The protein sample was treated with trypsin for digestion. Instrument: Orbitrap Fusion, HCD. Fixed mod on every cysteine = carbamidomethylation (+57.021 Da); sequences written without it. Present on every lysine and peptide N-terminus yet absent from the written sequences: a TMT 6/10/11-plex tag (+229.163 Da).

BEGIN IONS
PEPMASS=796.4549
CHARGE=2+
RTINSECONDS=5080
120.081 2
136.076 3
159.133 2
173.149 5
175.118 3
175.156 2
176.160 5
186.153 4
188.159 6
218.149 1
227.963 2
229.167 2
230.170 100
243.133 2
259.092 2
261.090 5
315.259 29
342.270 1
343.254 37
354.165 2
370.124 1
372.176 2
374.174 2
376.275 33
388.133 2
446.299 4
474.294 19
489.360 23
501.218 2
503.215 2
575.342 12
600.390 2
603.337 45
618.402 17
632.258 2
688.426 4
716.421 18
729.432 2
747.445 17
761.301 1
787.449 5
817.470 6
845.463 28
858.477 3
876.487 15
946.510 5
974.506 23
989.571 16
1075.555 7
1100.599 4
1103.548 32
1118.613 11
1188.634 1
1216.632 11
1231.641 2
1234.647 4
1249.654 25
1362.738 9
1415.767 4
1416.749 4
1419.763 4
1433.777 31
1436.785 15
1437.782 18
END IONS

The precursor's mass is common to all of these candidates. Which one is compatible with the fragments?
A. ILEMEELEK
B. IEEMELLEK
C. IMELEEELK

Option C.

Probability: 99%
Explained peaks: 230.170 -> cleaved tag, 603.337 -> b3, 343.254 -> b1, 376.275 -> y1, 1103.548 -> b7, 315.259 -> a1, 845.463 -> b5, 1249.654 -> y8, 974.506 -> b6, 489.360 -> y2, 474.294 -> b2, 716.421 -> b4, 747.445 -> y4, 618.402 -> y3, 989.571 -> y6, 876.487 -> y5, 575.342 -> a3, 1216.632 -> b8, 1118.613 -> y7, 1075.555 -> a7, 817.470 -> a5, 261.090 -> int. ME, 946.510 -> a6, 787.449 -> p-H2O^2, 446.299 -> a2, 688.426 -> a4, 1100.599 -> y7-H2O, 858.477 -> y5-H2O, 600.390 -> y3-H2O, 243.133 -> int. EL, 374.174 -> int. MEL, 372.176 -> int. ELE, 729.432 -> y4-H2O, 501.218 -> int. ELEE, 1231.641 -> y8-H2O, 259.092 -> int. EE, 503.215 -> int. MELE, 388.133 -> int. EEE, 354.165 -> int. ELE-H2O, 1188.634 -> a8, 370.124 -> int. EEE-H2O